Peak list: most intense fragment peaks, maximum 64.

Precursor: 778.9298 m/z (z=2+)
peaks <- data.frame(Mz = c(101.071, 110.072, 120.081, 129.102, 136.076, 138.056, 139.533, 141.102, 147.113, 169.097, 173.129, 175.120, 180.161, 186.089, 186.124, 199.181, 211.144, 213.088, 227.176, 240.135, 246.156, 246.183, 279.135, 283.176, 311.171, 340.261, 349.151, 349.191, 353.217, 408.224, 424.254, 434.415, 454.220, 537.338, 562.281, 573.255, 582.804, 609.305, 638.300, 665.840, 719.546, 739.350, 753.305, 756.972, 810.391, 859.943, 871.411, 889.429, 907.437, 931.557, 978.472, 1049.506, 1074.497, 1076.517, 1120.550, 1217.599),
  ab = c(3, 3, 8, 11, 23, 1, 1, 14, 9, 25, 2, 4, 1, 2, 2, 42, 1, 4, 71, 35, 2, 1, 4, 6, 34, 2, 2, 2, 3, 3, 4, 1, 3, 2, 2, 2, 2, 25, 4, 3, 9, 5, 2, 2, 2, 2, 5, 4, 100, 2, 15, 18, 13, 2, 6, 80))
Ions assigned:
147.11,y1 +K
638.30,y6
739.35,y7 +T
810.39,y8 +A
907.44,y9 +P
454.22,y9++
978.47,y10 +A
1049.51,y11 +A
1120.55,y12 +A
1217.60,y13 +P
609.31,y13++
665.84,y14++ +I
227.18,b2 +II
340.26,b3 +I
129.10,y1-H2O
889.43,y9-H2O
199.18,a2
141.10,PA-CO internal
169.10,PA internal
211.14,IP internal
240.14,PAA internal
311.17,PAAA internal
353.22,IPAA internal
408.22,PAAAP internal
573.26,PATSTD internal
Candidates:
1. IIIPAAAPATSTDSTK	0.99
Modified residues: none | Elemental formula: C68H117N17O24 | Calculated monoisotopic mass: 1555.8457 Da | Precursor mass error: -0.4 ppm | Intensity explained: 81% | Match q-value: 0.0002 | Protein's organism: Trypanosoma brucei | Residues whose order the peaks leave open: S11-T15

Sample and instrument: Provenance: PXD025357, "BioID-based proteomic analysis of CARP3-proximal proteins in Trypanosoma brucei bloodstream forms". The origin of the sample is Trypanosoma brucei. Experimental condition: material: cells; time: bloodstream form. The protease here was trypsin. Measurements were performed with Q Exactive as the instrument. Where isotope peaks gave a fragment's charge, it was converted to its singly charged m/z.